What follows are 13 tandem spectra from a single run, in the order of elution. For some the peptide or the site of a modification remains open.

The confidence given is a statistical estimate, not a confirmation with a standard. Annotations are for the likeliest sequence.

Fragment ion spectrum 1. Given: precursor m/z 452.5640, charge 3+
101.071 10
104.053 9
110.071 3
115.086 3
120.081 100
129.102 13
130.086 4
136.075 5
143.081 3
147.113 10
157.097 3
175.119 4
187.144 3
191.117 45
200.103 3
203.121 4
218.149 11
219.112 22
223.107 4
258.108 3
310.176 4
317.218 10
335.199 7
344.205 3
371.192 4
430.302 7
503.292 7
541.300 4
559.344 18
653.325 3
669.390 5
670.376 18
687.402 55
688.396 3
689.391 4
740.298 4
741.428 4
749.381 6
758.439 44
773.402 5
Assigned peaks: none
Plausible peptides: not identified
Observed mass: 1354.670 Da

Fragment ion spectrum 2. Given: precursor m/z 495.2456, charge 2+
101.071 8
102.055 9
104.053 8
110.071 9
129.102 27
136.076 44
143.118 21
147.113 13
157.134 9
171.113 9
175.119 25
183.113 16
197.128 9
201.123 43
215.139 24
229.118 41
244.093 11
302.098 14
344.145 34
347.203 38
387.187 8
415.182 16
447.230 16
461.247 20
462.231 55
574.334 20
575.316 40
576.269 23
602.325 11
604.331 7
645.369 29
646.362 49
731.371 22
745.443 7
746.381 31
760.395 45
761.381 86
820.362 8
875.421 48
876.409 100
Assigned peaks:
876.409,y(8)
761.381,y(7)
462.231,y(4)
201.123,a(2)
229.118,b(2)
575.316,y(5)
347.203,y(3)
344.145,b(3)
175.119,y(1)
415.182,b(4)
302.098,int. DDA
387.187,a(4)
Plausible peptides:
#1 IDDALN(+0.98)ATR [0.98]
Modified residues: deamidation on N6 | Observed mass: 988.477 Da | Residues the ladder does not order: A7-T8

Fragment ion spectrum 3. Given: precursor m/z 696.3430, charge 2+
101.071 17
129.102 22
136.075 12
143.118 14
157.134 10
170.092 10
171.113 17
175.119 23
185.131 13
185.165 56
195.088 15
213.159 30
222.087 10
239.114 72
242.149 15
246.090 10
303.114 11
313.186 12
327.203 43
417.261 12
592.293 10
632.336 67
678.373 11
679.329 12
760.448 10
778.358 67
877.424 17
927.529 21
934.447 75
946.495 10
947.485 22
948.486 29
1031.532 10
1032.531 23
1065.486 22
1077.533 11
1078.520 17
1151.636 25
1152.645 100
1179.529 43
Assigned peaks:
934.447,y(10)
778.358,y(8)
185.165,a(2)
327.203,b(3)
1179.529,y(12)
213.159,b(2)
1065.486,y(11)
129.102,y(1)-H2O
877.424,y(9)
303.114,int. NMG
592.293,y(6)
Plausible peptides:
#1 VINMGVGEATADSK [0.90]
Modified residues: none | Observed mass: 1390.671 Da | Residues the ladder does not order: V1-I2, G7-E8, A9-K14

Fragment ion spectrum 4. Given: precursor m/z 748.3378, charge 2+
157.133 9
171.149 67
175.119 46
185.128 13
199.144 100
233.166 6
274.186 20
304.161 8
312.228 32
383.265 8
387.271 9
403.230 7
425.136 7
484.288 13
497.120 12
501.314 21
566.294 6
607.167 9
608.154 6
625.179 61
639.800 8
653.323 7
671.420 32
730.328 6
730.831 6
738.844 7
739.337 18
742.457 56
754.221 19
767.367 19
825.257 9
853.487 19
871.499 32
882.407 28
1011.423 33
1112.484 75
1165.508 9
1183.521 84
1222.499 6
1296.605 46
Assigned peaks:
625.179,b(6)
742.457,y(7)
175.119,y(1)
671.420,y(6)
871.499,y(8)
501.314,y(4)
274.186,y(2)
853.487,y(8)-H2O
754.221,b(7)
739.337,precursor-H2O^2+
484.288,y(4)-NH3
497.120,b(5)
825.257,b(8)
387.271,y(3)
607.167,b(6)-H2O
1222.499,b(12)
608.154,b(6)-NH3
Plausible peptides:
#1 GANDDQEAGINIVR + an aluminium ion in place of three protons (+23.958 Da) (site open) [0.90]
Observed mass: 1494.661 Da

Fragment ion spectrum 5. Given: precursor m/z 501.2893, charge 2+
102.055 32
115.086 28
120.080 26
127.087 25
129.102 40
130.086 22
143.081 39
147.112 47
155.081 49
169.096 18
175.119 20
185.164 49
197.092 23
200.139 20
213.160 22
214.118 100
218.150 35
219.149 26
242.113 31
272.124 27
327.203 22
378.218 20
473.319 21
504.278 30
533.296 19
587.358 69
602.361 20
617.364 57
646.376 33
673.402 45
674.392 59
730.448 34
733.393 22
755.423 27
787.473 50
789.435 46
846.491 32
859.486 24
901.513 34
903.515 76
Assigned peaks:
214.118,a(3)
903.515,y(9)
155.081,b(2)
147.112,y(1)
129.102,y(1)-H2O
218.150,y(2)
646.376,y(6)
846.491,y(8)
242.113,b(3)
127.087,a(2)
130.086,y(1)-NH3
200.139,y(2)-H2O
533.296,y(5)
Plausible peptides:
#1 PGSLLDSIAK selected as M+1 [0.90]
Modified residues: none | Observed mass: 1000.564 Da (M+1 peak) | Residues the ladder does not order: D6-I8

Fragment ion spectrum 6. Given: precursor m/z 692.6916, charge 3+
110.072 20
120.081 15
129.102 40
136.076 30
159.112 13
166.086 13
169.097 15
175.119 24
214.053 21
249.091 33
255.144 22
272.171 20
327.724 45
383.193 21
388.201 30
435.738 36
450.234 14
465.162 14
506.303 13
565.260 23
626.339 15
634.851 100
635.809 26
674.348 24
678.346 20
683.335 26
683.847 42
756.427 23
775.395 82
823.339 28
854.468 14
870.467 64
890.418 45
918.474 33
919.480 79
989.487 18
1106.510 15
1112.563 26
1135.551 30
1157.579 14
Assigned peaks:
775.395,y(7)
919.480,b(8)
890.418,y(8)
136.076,imm(Y)
388.201,y(7)^2+
175.119,y(1)
756.427,b(7)
565.260,y(5)
383.193,b(4)-H2O
678.346,y(6)
989.487,y(9)
450.234,y(4)
1157.579,y(11)
Plausible peptides:
#1 SIAEK(+57.02)GIYPAVDPLDSTSR [0.70]
Observed mass: 2075.053 Da

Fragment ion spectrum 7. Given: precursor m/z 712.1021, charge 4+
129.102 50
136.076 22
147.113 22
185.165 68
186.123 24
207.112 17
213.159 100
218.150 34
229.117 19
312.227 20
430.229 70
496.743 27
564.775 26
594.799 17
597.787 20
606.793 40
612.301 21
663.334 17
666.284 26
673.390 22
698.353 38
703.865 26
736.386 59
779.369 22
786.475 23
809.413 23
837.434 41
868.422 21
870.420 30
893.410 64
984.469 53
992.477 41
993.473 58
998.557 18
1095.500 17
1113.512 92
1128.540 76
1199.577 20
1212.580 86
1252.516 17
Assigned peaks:
1128.540,y(11)
893.410,b(9)
993.473,b(10) M+1
129.102,y(1)-H2O
992.477,b(10)
698.353,y(14)^2+
870.420,y(18)^2+
496.743,b(10)^2+
564.775,y(11)^2+
666.284,b(7)
779.369,b(8)
147.113,y(1)
136.076,imm(Y)
868.422,y(9)
1199.577,y(12)
594.799,b(12)-H2O^2+
Plausible peptides:
#1 AHVDGEGINVLTGADPVAPYGGAAVHDNK selected as M+1 [0.90]
Modified residues: none | Observed mass: 2844.379 Da (M+1 peak) | Residues the ladder does not order: A1-G7, T12-D15, P16-V17, P19-Y20, G21-N28

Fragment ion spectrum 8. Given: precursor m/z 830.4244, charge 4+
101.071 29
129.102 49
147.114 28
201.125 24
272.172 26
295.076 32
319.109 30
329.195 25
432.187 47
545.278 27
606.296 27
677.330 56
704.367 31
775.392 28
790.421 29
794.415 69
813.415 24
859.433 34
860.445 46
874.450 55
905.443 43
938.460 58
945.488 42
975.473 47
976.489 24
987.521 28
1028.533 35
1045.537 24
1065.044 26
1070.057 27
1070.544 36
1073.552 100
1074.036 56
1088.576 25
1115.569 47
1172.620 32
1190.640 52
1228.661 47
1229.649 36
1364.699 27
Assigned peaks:
1073.552,b(10)
938.460,y(18)^2+
1074.036,y(21)^2+
677.330,y(6)
874.450,b(8)
129.102,y(1)-H2O
905.443,y(8)
945.488,b(9)
1229.649,b(12)
859.433,y(16)^2+
1172.620,b(11)
790.421,y(7)
101.071,imm(Q)
775.392,b(7)
147.114,y(1)
606.296,y(5)
1065.044,y(21)-H2O^2+
1045.537,y(20)^2+
201.125,int. IS
Plausible peptides:
#1 KISTSEEVAQVGTISAN(+0.98)GDKQVGLDIAEAMQK [0.75]
Observed mass: 3317.668 Da

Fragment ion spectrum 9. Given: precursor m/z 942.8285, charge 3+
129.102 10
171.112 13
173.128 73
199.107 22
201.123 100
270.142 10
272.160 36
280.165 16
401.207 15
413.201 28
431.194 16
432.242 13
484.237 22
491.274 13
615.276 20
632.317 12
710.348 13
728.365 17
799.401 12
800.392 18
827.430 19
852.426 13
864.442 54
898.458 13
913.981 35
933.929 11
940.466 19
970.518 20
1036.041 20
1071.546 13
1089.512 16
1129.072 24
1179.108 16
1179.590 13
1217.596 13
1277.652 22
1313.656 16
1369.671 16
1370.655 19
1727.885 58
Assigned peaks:
201.123,b(2)
173.128,a(2)
1727.885,y(17)
864.442,y(17)^2+
272.160,b(3)
913.981,y(18)^2+
413.201,int. PTVD
1129.072,y(22)^2+
484.237,int. PTVDA
199.107,int. PT
1277.652,y(25)^2+
970.518,y(19)^2+
1036.041,y(20)^2+
615.276,int. PTVDAM
431.194,int. DAMI
1089.512,y(10)
171.112,int. VA
1071.546,y(21)^2+
1217.596,y(11)
432.242,y(4)
632.317,y(6)
270.142,int. APT
129.102,y(1)-H2O
Plausible peptides:
#1 TVAPTVDAMIVPGSGLVKEQAEAEGLDK selected as M+1 [0.90]
Modified residues: none | Observed mass: 2825.464 Da (M+1 peak) | Residues the ladder does not order: T1-V2, P4-V6, P12-V17, E19-E22, A23-E24, G25-K28

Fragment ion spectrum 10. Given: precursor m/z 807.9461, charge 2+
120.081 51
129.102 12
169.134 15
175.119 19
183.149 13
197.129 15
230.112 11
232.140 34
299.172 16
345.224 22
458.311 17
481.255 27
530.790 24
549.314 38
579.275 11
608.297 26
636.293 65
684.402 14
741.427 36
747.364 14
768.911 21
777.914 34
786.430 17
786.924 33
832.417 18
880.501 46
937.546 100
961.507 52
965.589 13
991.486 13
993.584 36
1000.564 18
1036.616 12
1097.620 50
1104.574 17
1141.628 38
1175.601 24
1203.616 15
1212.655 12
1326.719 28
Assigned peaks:
937.546,y(9)
741.427,y(7)
232.140,y(2)
345.224,y(3)
175.119,y(1)
458.311,y(4)
684.402,y(6)
1036.616,y(10)
230.112,b(3)
579.275,b(6)
Plausible peptides:
#1 TGAIVDVPVGPELLGR and a sodium ion in place of a proton (+21.982 Da), position not fixed by the fragments [0.90]
Observed mass: 1613.878 Da

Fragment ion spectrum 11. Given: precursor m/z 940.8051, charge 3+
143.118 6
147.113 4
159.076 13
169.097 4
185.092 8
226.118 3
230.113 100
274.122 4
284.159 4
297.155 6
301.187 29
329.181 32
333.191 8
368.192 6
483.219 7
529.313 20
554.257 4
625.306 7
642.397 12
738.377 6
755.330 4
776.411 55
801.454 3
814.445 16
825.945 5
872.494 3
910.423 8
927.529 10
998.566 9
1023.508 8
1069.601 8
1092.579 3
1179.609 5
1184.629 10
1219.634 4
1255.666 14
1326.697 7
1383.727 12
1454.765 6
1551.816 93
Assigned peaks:
1326.697,y(13)
1179.609,b(11)
755.330,b(7)
872.494,y(9)
1092.579,y(11)
801.454,y(8)
Plausible peptides:
#1 THTQDATPLTLGQEFSGYAAQVGSAIR selected as M+1 [0.60]
Observed mass: 2819.393 Da (M+1 peak)

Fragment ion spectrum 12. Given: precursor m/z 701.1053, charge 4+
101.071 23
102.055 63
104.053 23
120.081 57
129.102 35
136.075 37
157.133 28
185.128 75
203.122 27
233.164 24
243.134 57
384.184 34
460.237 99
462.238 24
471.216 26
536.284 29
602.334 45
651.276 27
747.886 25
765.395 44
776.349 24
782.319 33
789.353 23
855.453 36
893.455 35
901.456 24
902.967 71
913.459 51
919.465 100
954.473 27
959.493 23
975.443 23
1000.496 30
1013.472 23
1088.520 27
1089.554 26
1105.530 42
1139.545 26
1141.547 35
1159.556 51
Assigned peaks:
919.465,y(8)
460.237,y(8)^2+
102.055,imm(E)
765.395,y(6)
1105.530,y(10)
384.184,int. PGTQ
536.284,y(4)
901.456,y(8)-H2O
1013.472,b(11)
104.053,imm(M)
101.071,imm(Q)
Plausible peptides:
#1 GTPVNMGEAVGVIAAQSIGEPGTQLTM(+15.99)R selected as M+1 [0.60]
Observed mass: 2800.392 Da (M+1 peak)

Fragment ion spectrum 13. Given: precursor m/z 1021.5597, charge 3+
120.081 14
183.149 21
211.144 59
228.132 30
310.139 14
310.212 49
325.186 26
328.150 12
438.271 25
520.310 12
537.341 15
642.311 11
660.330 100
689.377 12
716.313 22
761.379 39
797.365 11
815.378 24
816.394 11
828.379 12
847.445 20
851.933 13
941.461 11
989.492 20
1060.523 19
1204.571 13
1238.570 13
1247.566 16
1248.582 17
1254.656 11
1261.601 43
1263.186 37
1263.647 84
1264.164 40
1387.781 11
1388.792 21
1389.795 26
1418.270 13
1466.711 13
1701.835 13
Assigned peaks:
660.330,y(12)-H2O^2+
310.212,int. PLV
228.132,b(2)
325.186,b(3)
438.271,b(4)
847.445,y(8)
537.341,b(5)
120.081,imm(F)
1238.570,y(11)
520.310,b(5)-NH3
689.377,y(6)
1254.656,y(23)-NH3^2+
Plausible peptides:
#1 INPLVPVDLVIDHSVIVDEFGTPQAFAR selected as M+1 [0.85]
Modified residues: none | Observed mass: 3061.657 Da (M+1 peak) | Residues the ladder does not order: I1-N2, P6-V17, D18-F20, G21-T22, P23-R28

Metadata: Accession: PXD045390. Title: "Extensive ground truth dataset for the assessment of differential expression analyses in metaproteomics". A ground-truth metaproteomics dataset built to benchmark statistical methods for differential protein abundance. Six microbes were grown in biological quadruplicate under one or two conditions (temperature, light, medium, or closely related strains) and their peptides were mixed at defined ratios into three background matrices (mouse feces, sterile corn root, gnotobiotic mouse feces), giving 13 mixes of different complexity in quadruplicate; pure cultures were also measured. Protein cleavage by trypsin. Acquired on Orbitrap Exploris 480 with HCD.